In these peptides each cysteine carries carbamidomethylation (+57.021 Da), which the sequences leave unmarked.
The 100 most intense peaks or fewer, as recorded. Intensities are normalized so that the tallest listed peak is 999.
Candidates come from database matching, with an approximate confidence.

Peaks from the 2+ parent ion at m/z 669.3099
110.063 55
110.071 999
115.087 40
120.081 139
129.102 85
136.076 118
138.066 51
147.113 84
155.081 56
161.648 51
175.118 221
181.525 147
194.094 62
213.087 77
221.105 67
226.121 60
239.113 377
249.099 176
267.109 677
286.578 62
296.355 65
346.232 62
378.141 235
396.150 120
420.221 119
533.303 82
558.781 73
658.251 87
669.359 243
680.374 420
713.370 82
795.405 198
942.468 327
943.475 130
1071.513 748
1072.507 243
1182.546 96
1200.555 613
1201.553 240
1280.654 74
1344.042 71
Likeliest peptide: HEEFDFISGTR, 99%
Molecular formula: C59H84N16O20
Calculated monoisotopic mass: 1336.6048 Da
Matched intensity: 79%
Observed mass: 1336.605 Da
Stretches of unproven order: S8-T10
Fragment annotation: y1+ 175.118, y4+ 420.221, y5+ 533.303, y6+ 680.374, y7+ 795.405, y8+ 942.468, y9+ 1071.513, y10+ 1200.555, b2+ 267.109, b3+ 396.150, b5+ 658.251, y10-H2O+ 1182.546, b2-H2O+ 249.099, b3-H2O+ 378.141, a2+ 239.113, immonium H 110.071, immonium F 120.081, y8+ iso1 943.475, y9+ iso1 1072.507, y10+ iso1 1201.553

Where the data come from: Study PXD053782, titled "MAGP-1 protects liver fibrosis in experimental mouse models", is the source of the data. Sampled organism(s): Mus musculus. Recorded for this sample: material: liver extracellular matrix scaffold; genotype: wild type (Mfap2+/+ littermate); treatment: carbon tetrachloride (CCl4) injection; time: 8 weeks of CCl4; extract: decellularized insoluble matrix, in-solution digest. Digestion of the proteins employed trypsin. MS2 spectra: HCD, acquired on LTQ Orbitrap Elite.